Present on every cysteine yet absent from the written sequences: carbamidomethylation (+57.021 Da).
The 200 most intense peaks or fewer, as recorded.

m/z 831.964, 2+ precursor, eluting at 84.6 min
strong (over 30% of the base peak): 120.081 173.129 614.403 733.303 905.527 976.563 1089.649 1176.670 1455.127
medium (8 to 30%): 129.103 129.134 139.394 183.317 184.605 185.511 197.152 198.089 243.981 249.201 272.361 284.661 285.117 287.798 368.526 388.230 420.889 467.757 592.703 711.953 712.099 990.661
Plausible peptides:
- GSAASISLAQYLINVR (90%)
PTMs: none | Monoisotopic mass: 1661.9101 Da | Backbone bonds with an ion: 5 of 15 | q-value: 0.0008 | Observed mass: 1661.913 Da | Peptide ends: one end was not made by the enzyme
Assigned peaks: b3-H2O (198.089) | y3 (388.230) | y5 (614.403) | y7 (905.527) | y8 (976.563) | y9 (1089.649)

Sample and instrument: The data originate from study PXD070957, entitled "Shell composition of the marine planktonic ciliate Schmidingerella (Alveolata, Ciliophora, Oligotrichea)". Conditions of this sample: organism: Schmidingerella; strain: SPMC 176; material: shells; medium: artificial seawater with f/2 medium, fed Heterocapsa triquetra and Isochrysis galbana; extract: proteinase K then trypsin digest. The protease here was trypsin. The instrument was Q Exactive, and the fragmentation method was HCD.